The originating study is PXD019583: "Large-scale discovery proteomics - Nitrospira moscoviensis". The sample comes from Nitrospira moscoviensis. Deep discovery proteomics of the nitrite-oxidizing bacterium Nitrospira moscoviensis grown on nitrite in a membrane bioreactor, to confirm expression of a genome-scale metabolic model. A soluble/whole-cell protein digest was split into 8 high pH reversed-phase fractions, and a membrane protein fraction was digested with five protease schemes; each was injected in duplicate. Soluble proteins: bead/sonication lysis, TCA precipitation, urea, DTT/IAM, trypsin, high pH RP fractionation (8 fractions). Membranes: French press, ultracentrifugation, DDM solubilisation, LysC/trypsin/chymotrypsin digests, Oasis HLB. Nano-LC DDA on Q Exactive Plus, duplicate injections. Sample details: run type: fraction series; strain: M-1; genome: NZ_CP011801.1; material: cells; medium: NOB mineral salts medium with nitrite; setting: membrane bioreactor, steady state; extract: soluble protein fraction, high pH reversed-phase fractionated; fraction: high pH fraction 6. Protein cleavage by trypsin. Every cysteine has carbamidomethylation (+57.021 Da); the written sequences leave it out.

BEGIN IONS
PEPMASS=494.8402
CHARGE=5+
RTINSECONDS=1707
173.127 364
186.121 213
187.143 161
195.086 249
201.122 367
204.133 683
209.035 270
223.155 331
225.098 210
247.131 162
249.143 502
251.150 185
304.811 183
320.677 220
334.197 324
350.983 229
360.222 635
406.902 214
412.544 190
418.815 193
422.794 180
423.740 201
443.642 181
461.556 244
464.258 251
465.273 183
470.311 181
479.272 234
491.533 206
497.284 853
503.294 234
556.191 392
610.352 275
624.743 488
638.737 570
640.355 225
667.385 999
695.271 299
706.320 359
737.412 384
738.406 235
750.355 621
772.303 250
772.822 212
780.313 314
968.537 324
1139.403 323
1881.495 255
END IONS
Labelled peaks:
- 204.133: y2 +GK
- 360.222: y4 +GV
- 497.284: y5 +H
- 249.143: y5++
- 667.385: y7 +GL
- 334.197: y7++
- 968.537: y10 +STI
- 406.902: y12+++ +HI
- 201.122: b2 +IS
- 695.271: b12++
- 186.121: y2-H2O
- 173.127: a2
Call: ISGCHNSCAQHHISTIGLHGVGK
Confidence in the match: fairly confident
PTMs: only the fixed ones
Molecular formula: C102H164N36O32S2
Theoretical neutral mass: 2469.1754 Da
Bonds covered: 8 of 22
Protein match: Putative Sulfite reductase, contains SirA-like domain (NITMOv2_0334, A0A0K2G838)
Residues: 466-488
Protein's organism: Nitrospira moscoviensis
Precursor neutral mass: 2469.165 Da
Residues whose order the peaks leave open: I1-S2, G3-H11, S14-I16, G17-L18, G20-V21, G22-K23